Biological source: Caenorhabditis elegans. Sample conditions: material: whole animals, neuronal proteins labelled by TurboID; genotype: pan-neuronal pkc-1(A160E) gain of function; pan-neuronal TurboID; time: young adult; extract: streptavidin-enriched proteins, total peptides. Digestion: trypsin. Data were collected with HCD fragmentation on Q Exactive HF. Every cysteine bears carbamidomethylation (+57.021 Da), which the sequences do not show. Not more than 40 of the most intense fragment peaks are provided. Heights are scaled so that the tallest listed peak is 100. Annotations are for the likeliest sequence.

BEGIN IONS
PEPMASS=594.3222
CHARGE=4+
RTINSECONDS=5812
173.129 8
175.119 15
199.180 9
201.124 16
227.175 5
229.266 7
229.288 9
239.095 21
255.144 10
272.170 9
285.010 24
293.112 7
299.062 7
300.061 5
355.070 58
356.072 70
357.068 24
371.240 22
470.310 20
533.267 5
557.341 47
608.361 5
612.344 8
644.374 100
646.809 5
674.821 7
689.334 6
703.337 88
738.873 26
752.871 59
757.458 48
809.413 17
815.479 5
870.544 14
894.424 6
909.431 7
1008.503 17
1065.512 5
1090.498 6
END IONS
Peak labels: y1 175.119 | y2 272.170 | y3 371.240 | y4 470.310 | y5 557.341 | y6 644.374 | y7 757.458 | y8 870.544 | b5 612.344 | b7 909.431 | b8 1008.503 | b9 2+ 533.267 | b12 2+ 674.821 | b13 2+ 703.337 | b14 2+ 752.871 | b15 2+ 809.413 | y2-NH3 255.144 | int. IS-CO 173.129 | int. II-CO 199.180 | int. IS 201.124 | int. II 227.175
What it could be:
1) VRQEVHCVGPEGGVIISSVVPR (confidence 0.99)
Molecular formula: C102H172N32O31S | Precursor error: +0.4 ppm | Share of listed intensity explained: 64% | Backbone bonds with an ion: 14 of 21 | From protein: AO13 ankyrin (unc-44, Q17343) | Location: 1166-1187 | Protein's organism: Caenorhabditis elegans | Order not shown by the fragments: V1-V5, H6-C7, P10-G12